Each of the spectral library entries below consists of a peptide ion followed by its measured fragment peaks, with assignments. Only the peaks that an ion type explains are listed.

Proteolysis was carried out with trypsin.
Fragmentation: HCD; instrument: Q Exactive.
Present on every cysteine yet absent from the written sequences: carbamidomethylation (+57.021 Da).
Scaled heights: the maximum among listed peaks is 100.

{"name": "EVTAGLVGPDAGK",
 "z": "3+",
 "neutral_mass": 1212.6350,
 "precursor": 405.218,
 "ms2": {"84.045": [8, "E-H2O immonium"], "84.081": [14, "K-NH3 immonium"], "86.097": [100, "L/I immonium"], "102.055": [6, "a1"], "129.102": [28, "y1-H2O"], "130.087": [5, "y1-NH3"], "147.113": [10, "y1"], "186.123": [5, "y2-H2O"], "201.123": [18, "a2"], "204.133": [6, "y2"], "242.150": [6, "int. AGL"], "244.129": [9, "y5^2"], "275.171": [10, "y3"], "312.154": [6, "b3-H2O"], "330.165": [9, "b3"], "341.144": [5, "int. GPDA"], "390.198": [7, "y4"], "440.214": [11, "b5-H2O"], "487.250": [10, "y5"], "544.271": [27, "y6"], "643.341": [4, "y7"]}}
Assignment confidence: secure

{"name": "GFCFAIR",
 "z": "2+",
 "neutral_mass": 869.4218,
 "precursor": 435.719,
 "ms2": {"86.097": [95, "L/I immonium"], "120.081": [100, "F immonium"], "133.043": [48, "C(cam) immonium"], "157.134": [5, "int. AI-CO"], "158.093": [4, "y1-NH3"], "175.119": [34, "y1"], "177.102": [97, "a2"], "185.128": [4, "int. AI"], "205.097": [15, "b2"], "271.177": [4, "y2-NH3"], "280.110": [12, "int. FC-CO"], "288.202": [14, "y2"], "308.105": [5, "int. FC"], "333.672": [13, "y5^2"], "359.241": [27, "y3"], "365.127": [8, "b3"], "379.143": [6, "int. CFA"], "506.308": [52, "y4"], "666.337": [51, "y5"]}}
Assignment confidence: secure

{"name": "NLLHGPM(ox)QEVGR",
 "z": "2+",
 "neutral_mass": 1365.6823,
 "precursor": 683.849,
 "ms2": {"101.071": [20, "Q immonium"], "110.072": [47, "H immonium"], "175.119": [42, "y1"], "200.139": [36, "a2"], "228.134": [59, "b2"], "331.209": [11, "y3"], "341.218": [33, "b3"], "450.283": [11, "a4"], "478.278": [35, "b4"], "481.743": [31, "y9-CH4SO^2"], "513.742": [78, "y9^2"], "535.300": [15, "b5"], "570.283": [32, "y10^2"], "651.849": [100, "parent-CH4SO^2"], "674.839": [17, "parent-H2O^2"], "675.332": [43, "parent-NH3^2"], "768.398": [13, "y7-CH4SO"], "825.420": [46, "y8-CH4SO"], "832.398": [19, "y7"], "889.421": [78, "y8"], "1026.477": [40, "y9"]}}
Assignment confidence: secure